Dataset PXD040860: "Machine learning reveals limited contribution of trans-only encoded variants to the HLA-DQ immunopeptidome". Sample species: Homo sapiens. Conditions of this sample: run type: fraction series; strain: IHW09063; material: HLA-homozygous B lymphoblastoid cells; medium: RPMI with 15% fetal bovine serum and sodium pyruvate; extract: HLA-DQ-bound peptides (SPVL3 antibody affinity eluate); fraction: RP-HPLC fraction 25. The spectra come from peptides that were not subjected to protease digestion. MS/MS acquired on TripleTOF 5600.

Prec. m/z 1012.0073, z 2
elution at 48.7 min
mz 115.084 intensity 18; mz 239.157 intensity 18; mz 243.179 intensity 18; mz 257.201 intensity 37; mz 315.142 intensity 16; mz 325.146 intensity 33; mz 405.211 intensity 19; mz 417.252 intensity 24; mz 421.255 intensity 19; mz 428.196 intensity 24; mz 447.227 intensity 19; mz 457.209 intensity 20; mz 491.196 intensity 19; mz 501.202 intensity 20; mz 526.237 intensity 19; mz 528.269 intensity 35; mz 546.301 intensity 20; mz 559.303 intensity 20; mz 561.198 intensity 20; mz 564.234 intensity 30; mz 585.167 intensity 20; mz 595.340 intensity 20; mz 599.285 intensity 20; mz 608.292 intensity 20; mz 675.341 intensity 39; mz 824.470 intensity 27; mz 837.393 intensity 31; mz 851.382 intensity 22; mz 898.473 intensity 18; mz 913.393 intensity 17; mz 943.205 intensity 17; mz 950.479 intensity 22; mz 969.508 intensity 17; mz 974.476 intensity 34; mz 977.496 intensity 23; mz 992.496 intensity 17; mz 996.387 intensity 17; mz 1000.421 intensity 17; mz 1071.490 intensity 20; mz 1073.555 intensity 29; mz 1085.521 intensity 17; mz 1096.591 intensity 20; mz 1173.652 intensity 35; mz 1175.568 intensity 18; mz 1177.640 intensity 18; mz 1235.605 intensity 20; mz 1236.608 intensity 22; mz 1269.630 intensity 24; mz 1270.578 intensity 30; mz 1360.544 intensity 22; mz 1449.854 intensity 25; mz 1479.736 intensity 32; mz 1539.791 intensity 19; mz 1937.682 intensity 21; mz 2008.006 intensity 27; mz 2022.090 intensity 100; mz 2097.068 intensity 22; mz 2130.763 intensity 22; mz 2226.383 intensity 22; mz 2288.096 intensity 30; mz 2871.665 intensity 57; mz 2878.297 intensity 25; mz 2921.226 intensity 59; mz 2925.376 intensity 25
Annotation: 447.227 (y4+), 546.301 (y5+), 675.341 (y6+), 974.476 (y9+), 1073.555 (y10+), 1236.608 (y11+), 1479.736 (y13+), 950.479 (b8+), 1235.605 (b11+), 528.269 (y5-H2O+)
Call: VPTVFENYVADIEVDGKQ [good]
Modifications: none
Formula: C91H139N21O31
Calculated mass: 2021.9946 Da
Error: +2.7 ppm
Explained intensity: 17%
Cleavages seen: 8 of 17
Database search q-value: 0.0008
Neutral mass: 2022.000 Da
Residues whose order the peaks leave open: V1-F5, E6-N7, A10-D11, D15-Q18